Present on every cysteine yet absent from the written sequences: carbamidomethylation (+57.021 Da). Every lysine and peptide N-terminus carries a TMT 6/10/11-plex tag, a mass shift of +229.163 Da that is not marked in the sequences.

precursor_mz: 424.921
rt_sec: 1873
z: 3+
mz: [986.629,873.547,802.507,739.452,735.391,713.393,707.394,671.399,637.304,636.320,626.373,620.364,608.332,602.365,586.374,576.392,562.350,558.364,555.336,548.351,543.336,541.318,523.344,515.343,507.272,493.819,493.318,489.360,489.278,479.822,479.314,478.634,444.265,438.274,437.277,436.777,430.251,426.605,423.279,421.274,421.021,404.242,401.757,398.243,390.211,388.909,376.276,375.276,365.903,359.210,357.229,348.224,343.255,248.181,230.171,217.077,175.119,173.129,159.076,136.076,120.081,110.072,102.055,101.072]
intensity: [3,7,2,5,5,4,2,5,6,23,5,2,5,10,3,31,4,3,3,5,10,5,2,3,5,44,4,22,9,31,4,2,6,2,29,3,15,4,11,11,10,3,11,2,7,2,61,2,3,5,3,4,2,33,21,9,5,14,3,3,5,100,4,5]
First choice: EAIQLVNTR [good, 90%]
Modifications: only the fixed ones
Theoretical neutral mass: 1271.7400 Da
Backbone bonds with an ion: 7 of 8
Assignments: 175.119 y1, 390.211 y3, 489.278 y4, 602.365 y5, 359.210 b1, 430.251 b2, 543.336 b3, 671.399 b4, 713.393 y6-NH3, 515.343 a3, 101.072 imm Q, 102.055 imm E, 230.171 intact tag

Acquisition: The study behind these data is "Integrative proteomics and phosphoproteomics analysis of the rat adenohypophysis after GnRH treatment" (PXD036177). The sample comes from Rattus norvegicus. Sample details: material: adenohypophysis; multiplexed conditions: negative control and GnRH (gonadorelin) treated. The proteins were cleaved with trypsin. MS instrument: Q Exactive HF | fragmentation: HCD.